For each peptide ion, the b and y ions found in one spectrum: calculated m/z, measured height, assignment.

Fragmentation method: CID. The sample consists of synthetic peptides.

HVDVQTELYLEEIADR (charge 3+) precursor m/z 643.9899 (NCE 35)
226.119 <1> (b4++)
237.135 <1> (b2)
290.146 <23> (y2)
290.148 <23> (b5++)
302.158 <1> (y5++)
340.672 <1> (b6++)
352.162 <1> (b3)
361.183 <19> (y3)
366.680 <1> (y6++)
405.193 <2> (b7++)
423.222 <3> (y7++)
451.230 <1> (b4)
461.735 <9> (b8++)
474.267 <12> (y4)
504.753 <3> (y8++)
543.267 <22> (b9++)
561.295 <2> (y9++)
579.289 <4> (b5)
599.809 <26> (b10++)
603.310 <13> (y5)
625.817 <6> (y10++)
664.330 <13> (b11++)
676.341 <1> (y11++)
680.336 <1> (b6)
728.851 <29> (b12++)
732.352 <16> (y6)
740.370 <3> (y12++)
785.393 <52> (b13++)
809.379 <7> (b7)
820.912 <100> (b14++)
845.436 <8> (y7)
847.418 <1> (y14++)
878.425 <8> (b15++)
922.463 <11> (b8)
1008.500 <6> (y8)
1085.526 <9> (b9)
1121.584 <1> (y9)
1198.610 <2> (b10)
1327.653 <1> (b11)
1351.674 <1> (y11)
1456.695 <1> (b12)

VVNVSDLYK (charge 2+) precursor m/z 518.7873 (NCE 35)
147.113 <1> (y1)
199.144 <18> (b2)
310.176 <2> (y2)
313.163 <9> (y5++)
313.187 <9> (b3)
362.697 <1> (y6++)
412.255 <10> (b4)
419.719 <4> (y7++)
423.260 <1> (y3)
469.253 <2> (y8++)
499.287 <2> (b5)
538.287 <4> (y4)
614.314 <1> (b6)
625.319 <27> (y5)
724.388 <13> (y6)
727.398 <2> (b7)
838.430 <100> (y7)
890.462 <3> (b8)
937.499 <3> (y8)

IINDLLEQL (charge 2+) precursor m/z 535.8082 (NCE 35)
227.175 <3> (b2)
260.160 <15> (y2)
341.218 <4> (b3)
389.203 <72> (y3)
456.245 <14> (b4)
502.287 <45> (y4)
569.329 <48> (b5)
615.371 <4> (y5)
682.413 <100> (b6)
730.398 <7> (y6)
811.456 <31> (b7)
844.441 <4> (y7)
939.515 <31> (b8)
957.525 <1> (y8)

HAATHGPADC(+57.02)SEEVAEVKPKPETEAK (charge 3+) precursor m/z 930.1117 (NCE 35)
280.140 <1> (b3)
289.145 <1> (y5++)
347.193 <2> (y3)
372.183 <1> (b8++)
381.188 <4> (b4)
429.696 <1> (b9++)
448.240 <8> (y4)
450.245 <1> (y8++)
514.293 <3> (y9++)
518.247 <9> (b5)
553.228 <1> (b11++)
563.827 <10> (y10++)
575.268 <7> (b6)
577.283 <2> (y5)
617.749 <3> (b12++)
628.348 <1> (y11++)
674.336 <24> (y6)
682.270 <28> (b13++)
713.401 <8> (y13++)
731.804 <29> (b14++)
743.358 <6> (b8)
767.323 <29> (b15++)
777.922 <2> (y14++)
802.430 <4> (y7)
831.844 <70> (b16++)
842.444 <3> (y15++)
858.385 <21> (b9)
881.378 <64> (b17++)
899.483 <100> (y8)
993.952 <3> (b19++)
1018.416 <1> (b10)
1027.578 <27> (y9)
1058.000 <10> (b20++)
1059.007 <2> (y19++)
1126.647 <25> (y10)
1171.047 <15> (b22++)
1234.491 <4> (b12)
1255.689 <46> (y11)
1290.616 <36> (y24++)
1321.611 <1> (b25++)
1326.726 <14> (y12)
1363.533 <7> (b13)
1425.795 <2> (y13)
1462.602 <6> (b14)
1533.639 <6> (b15)
1554.837 <3> (y14)
1662.681 <5> (b16)
1761.750 <5> (b17)
1889.845 <3> (b18)
1930.943 <2> (y17)

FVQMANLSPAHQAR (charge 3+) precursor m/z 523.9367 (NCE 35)
175.119 <1> (y1)
246.156 <1> (y2)
247.144 <8> (b2)
256.140 <1> (y4++)
291.659 <1> (y5++)
340.185 <5> (y6++)
374.215 <1> (y3)
375.203 <5> (b3)
383.701 <6> (y7++)
440.243 <2> (y8++)
497.265 <4> (y9++)
506.243 <4> (b4)
511.274 <3> (y4)
532.783 <6> (y10++)
577.280 <1> (b5)
582.311 <1> (y5)
598.304 <30> (y11++)
598.798 <30> (b11++)
662.333 <100> (y12++)
662.827 <100> (b12++)
679.363 <4> (y6)
691.323 <1> (b6)
698.346 <1> (b13++)
711.867 <2> (y13++)
766.395 <1> (y7)
804.407 <1> (b7)
879.480 <1> (y8)
891.439 <1> (b8)
988.492 <1> (b9)
993.522 <1> (y9)
1059.529 <1> (b10)
1064.560 <1> (y10)
1195.600 <1> (y11)